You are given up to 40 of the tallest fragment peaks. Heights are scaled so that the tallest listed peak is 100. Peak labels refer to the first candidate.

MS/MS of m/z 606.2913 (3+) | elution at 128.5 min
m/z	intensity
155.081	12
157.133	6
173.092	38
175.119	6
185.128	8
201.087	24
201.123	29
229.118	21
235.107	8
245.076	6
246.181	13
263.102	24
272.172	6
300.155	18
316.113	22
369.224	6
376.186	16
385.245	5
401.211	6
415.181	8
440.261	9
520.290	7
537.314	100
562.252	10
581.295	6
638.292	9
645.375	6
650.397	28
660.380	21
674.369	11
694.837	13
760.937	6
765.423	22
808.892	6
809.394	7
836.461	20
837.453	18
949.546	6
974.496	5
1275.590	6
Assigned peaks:
* 246.181 = y_2
* 674.369 = y_6
* 974.496 = y_8
* 1275.590 = y_11
* 638.292 = y_11^2
* 694.837 = y_12^2
* 808.892 = y_14^2
* 201.087 = b_2
* 316.113 = b_3
* 173.092 = a_2
* 300.155 = int(LDA)
* 415.181 = int(LDAD)
* 809.394 = y_14^2 M+1
Top hit: AEDILDADHYGLEEVK
How sure: 90%
Close rivals: none found
Chemical formula: C79H121N19O30; Monoisotopic mass: 1815.8527 Da; Precursor mass error: -0.3 ppm; Bond coverage: 7 of 15; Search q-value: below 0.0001; Measured neutral mass: 1815.852 Da; Order not fixed by the main ion series: A1-E2, D6-D8, H9-Y10, G11-E14, V15-K16
Likely interfering peptide: FDLADIPPAPR/2 at m/z 606.32, with y_1 175.119, b_2 263.102, y_2 272.172, b_3 376.186, y_4 440.261, y_5 537.314, b_5 562.252, y_6 650.397, y_7 765.423, y_8 836.461, y_9 949.546

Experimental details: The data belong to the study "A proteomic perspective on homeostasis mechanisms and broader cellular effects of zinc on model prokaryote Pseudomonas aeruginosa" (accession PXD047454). Species sampled: Pseudomonas aeruginosa PAO1. Conditions of this sample: material: cells; medium: M9 minimal medium; time: 16 h (mid-log phase). Proteolysis was carried out with trypsin. MS/MS acquired on Q Exactive.